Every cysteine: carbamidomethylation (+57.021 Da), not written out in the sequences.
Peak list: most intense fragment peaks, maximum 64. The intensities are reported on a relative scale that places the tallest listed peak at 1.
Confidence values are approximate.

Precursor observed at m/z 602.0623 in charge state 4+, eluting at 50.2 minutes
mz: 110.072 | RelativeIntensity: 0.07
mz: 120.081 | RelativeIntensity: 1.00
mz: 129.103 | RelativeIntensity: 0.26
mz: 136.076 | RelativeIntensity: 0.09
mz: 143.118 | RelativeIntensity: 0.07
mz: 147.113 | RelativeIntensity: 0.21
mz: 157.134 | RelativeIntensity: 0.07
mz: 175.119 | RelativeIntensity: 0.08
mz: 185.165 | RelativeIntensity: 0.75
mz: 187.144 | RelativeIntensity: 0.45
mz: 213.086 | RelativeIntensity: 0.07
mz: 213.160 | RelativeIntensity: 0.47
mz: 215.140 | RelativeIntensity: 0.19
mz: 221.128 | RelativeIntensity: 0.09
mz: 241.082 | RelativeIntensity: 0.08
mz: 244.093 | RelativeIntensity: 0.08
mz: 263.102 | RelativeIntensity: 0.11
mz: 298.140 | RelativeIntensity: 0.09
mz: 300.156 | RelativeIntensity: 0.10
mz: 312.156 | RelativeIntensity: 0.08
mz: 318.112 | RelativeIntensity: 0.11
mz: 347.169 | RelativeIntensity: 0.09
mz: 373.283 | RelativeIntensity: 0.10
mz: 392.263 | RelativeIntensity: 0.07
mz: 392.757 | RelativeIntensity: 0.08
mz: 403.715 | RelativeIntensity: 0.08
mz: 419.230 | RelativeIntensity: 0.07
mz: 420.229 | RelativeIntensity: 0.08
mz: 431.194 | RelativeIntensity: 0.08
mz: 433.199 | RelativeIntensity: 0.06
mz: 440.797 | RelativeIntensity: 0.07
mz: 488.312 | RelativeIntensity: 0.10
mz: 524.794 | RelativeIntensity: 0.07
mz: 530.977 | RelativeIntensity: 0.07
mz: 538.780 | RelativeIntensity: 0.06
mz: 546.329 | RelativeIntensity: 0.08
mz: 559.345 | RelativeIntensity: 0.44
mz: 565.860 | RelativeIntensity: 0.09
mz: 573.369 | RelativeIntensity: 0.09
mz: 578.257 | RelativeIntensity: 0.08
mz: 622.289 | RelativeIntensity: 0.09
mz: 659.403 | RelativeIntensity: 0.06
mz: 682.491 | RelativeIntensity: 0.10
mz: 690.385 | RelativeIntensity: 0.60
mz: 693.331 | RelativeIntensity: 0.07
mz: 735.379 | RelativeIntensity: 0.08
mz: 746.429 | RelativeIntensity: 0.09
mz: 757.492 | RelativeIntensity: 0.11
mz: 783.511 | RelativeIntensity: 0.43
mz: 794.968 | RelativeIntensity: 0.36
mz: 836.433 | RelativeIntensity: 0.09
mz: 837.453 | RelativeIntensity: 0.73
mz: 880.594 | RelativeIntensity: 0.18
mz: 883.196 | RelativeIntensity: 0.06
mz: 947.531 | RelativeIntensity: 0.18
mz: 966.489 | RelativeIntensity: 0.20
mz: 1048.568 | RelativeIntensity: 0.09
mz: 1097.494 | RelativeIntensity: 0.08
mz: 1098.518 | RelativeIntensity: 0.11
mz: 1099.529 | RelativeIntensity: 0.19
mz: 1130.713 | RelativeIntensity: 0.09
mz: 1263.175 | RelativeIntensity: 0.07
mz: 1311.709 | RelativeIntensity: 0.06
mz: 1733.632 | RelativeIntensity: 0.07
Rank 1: IVIAGNHELTFDQEFMADLIK as its M+1 isotope [0.90]
Modified residues: none
Monoisotopic mass: 2403.2144 Da
Intensity explained: 62%
Bond coverage: 10 of 20
Protein's organism: Homo sapiens
Neutral mass: 2404.220 Da (M+1 peak)
Residues the ladder does not order: I1-V2, I3-L9, F11-Q13
Fragment matches: 110.072 is immonium H, 120.081 is immonium F, 129.103 is y1-H2O, 147.113 is y1, 185.165 is a2, 187.144 is y3(2+), 213.160 is b2, 215.140 is int(LT), 244.093 is int(DQ), 263.102 is int(FD), 300.156 is int(ADL), 318.112 is int(MAD), 373.283 is y3, 419.230 is y7(2+), 431.194 is int(MADL), 488.312 is y4, 524.794 is b10(2+), 538.780 is y9-H2O(2+), 559.345 is y5, 690.385 is y6, 837.453 is y7, 947.531 is b9, 966.489 is y8, 1048.568 is b10

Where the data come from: The origin of the sample is Homo sapiens. The peptides come from proteins digested with trypsin. The data were collected using HCD fragmentation.